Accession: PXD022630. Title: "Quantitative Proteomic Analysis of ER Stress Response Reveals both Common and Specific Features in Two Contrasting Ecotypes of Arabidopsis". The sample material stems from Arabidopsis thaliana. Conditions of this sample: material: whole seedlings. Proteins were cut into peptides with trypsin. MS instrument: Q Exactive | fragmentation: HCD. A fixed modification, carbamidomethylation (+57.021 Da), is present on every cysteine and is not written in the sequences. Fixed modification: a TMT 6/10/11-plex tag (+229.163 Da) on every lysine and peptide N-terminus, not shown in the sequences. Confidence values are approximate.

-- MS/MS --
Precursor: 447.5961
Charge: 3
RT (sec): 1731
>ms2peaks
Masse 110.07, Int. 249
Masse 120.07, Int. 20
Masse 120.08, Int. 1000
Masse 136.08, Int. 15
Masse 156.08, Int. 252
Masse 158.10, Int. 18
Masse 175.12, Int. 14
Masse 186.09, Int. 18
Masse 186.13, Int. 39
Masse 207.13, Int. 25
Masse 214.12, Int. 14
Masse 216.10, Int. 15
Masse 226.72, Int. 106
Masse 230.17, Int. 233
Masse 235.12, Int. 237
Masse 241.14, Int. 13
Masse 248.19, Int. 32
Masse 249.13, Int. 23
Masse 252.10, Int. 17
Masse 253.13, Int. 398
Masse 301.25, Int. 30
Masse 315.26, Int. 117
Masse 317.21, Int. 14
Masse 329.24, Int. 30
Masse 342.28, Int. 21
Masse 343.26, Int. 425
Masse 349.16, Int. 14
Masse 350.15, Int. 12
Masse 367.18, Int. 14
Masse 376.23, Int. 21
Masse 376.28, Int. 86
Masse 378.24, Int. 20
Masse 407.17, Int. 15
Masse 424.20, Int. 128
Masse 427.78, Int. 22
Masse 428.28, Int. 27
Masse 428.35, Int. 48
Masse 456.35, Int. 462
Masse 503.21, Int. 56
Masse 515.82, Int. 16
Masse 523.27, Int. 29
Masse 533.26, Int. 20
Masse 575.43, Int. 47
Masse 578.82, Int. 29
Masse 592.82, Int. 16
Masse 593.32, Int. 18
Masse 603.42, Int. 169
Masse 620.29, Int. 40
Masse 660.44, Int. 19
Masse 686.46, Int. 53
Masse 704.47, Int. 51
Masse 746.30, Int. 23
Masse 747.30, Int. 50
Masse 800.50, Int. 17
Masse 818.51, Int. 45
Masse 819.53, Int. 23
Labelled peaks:
m/z 110.07: Imm-H
m/z 120.08: Imm-F
m/z 156.08: y1
m/z 186.13: int NV-CO
m/z 214.12: int NV
m/z 216.10: int TN
m/z 230.17: tag ion
m/z 235.12: y2-H2O
m/z 249.13: int FT
m/z 253.13: y2
m/z 315.26: a1
m/z 343.26: b1
m/z 350.15: y3-NH3
m/z 367.18: y3
m/z 407.17: y4-NH3
m/z 424.20: y4
m/z 428.35: a2
m/z 456.35: b2
m/z 523.27: y5
m/z 575.43: a3
m/z 603.42: b3
m/z 620.29: y6-NH3
m/z 686.46: b4-H2O
m/z 704.47: b4
m/z 800.50: b5-H2O
m/z 818.51: b5
m/z 819.53: b5 M+1
Assignment: IIFTNVGNPH (almost certain, 99%)
Modifications: only the fixed ones; Formula: C59[13C]4H98N15[15N]O16; Precursor error: +15.9 ppm; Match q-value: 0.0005; Observed mass: 1339.766 Da; Order not fixed by the main ion series: none